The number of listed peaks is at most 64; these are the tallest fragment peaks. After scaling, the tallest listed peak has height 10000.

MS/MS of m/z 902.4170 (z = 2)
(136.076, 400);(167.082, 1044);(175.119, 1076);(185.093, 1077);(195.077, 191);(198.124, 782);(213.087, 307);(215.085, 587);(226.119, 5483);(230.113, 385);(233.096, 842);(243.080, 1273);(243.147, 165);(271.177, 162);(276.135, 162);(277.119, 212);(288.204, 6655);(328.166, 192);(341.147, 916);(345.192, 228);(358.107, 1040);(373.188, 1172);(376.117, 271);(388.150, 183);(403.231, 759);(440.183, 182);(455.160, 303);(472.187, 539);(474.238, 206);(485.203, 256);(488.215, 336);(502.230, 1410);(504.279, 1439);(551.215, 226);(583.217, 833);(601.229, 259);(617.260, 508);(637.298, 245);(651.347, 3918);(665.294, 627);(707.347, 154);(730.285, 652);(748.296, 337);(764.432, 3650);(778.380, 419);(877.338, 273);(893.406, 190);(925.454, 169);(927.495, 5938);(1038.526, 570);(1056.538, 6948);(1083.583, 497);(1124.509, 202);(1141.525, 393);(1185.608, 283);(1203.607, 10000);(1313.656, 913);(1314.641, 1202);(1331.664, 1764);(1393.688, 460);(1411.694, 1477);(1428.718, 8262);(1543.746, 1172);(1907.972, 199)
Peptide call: EMDPQFEYLFTDLR (prob. 0.99)
Matched intensity: 92%
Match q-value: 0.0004
Neutral mass: 1802.819 Da
Ion assignments: imm Y 136.076 | y1 175.119 | internal DP-CO 185.093 | internal PQ-CO 198.124 | internal DP 213.087 | internal PQ 226.119 | a2 233.096 | b2-H2O 243.080 | y2-NH3 271.177 | internal QF 276.135 | internal FE 277.119 | y2 288.204 | internal DPQ 341.147 | b3-H2O 358.107 | internal PQF 373.188 | b3 376.117 | y3 403.231 | internal FEY 440.183 | b4-H2O 455.160 | internal MDPQ 472.187 | internal DPQF 488.215 | internal PQFE 502.230 | y4 504.279 | b5-H2O 583.217 | b5 601.229 | y5 651.347 | internal PQFEY 665.294 | b6-H2O 730.285 | b6 748.296 | y6 764.432 | internal PQFEYL 778.380 | b7 877.338 | p-H2O 2+ 893.406 | y7 927.495 | y8-H2O 1038.526 | y8 1056.538 | y9 1203.607 | y10-H2O 1313.656 | y10-NH3 1314.641 | y10 1331.664 | y11-NH3 1411.694 | y11 1428.718 | y12 1543.746

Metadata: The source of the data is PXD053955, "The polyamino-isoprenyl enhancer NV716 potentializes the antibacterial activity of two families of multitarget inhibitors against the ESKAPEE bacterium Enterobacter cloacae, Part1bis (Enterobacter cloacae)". Sample species: Enterobacter cloacae. The sample: strain: ATCC 23355; material: cell lysate; extract: streptavidin enrichment of click-labelled proteins. The protein sample was treated with trypsin for digestion. Instrument for these spectra: Q Exactive Plus. Where isotope peaks gave a fragment's charge, it was converted to its singly charged m/z.